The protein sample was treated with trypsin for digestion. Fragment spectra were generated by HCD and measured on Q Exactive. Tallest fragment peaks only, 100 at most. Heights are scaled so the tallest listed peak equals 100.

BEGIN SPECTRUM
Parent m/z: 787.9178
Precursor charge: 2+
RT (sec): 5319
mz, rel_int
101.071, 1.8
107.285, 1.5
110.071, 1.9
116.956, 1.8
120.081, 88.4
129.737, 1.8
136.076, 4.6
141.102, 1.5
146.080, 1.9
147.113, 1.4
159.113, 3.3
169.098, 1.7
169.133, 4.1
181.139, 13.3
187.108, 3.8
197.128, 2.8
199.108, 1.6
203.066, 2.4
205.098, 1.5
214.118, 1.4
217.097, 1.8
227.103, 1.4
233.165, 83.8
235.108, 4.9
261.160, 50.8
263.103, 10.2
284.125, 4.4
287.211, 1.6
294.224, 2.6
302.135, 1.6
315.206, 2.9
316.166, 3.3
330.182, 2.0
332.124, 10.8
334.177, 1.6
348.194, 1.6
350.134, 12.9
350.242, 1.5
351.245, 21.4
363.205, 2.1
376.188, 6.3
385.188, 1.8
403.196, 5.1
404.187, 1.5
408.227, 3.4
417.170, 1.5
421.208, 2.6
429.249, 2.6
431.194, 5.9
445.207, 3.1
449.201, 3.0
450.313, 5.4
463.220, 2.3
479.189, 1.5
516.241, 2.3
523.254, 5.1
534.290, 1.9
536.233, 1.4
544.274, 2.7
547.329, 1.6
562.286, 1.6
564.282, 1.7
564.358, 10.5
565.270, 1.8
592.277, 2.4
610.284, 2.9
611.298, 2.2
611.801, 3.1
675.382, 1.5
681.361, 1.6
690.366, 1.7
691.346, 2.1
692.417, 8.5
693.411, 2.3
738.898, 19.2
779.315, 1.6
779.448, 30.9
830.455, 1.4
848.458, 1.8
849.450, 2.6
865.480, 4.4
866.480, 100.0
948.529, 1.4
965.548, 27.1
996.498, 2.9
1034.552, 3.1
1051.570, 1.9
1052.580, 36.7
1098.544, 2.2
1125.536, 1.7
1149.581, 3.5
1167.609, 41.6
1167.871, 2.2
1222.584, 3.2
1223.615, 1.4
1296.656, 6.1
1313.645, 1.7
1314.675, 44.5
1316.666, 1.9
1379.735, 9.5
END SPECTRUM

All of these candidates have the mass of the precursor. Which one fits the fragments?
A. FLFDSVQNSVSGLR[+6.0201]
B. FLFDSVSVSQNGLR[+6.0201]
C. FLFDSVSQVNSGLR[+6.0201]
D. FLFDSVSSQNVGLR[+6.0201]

D - FLFDSVSSQNVGLR[+6.0201].

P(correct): 99%
Peaks accounted for: imm(Q) (101.071) | imm(F) (120.081) | int SV-CO (159.113) | int SV-H2O (169.098) | y1 (181.139) | int SV (187.108) | int DS (203.066) | int NV (214.118) | a2 (233.165) | int FD-CO (235.108) | b2 (261.160) | int FD (263.103) | int DSV-H2O (284.125) | y2 (294.224) | int DSV (302.135) | int FDS-H2O (332.124) | int FDS (350.134) | y3 (351.245) | int LFD (376.188) | b3 (408.227) | int FDSV (449.201) | y4 (450.313) | int LFDS (463.220) | b4 (523.254) | y5-NH3 (547.329) | y5 (564.358) | b5-H2O (592.277) | b5 (610.284) | y6-NH3 (675.382) | b6-H2O (691.346) | y6 (692.417) | y7 (779.448) | y8-NH3 (849.450) | y8 (866.480) | y9-NH3 (948.529) | y9 (965.548) | y10 (1052.580) | y11 (1167.609) | y12-H2O (1296.656) | y12 (1314.675)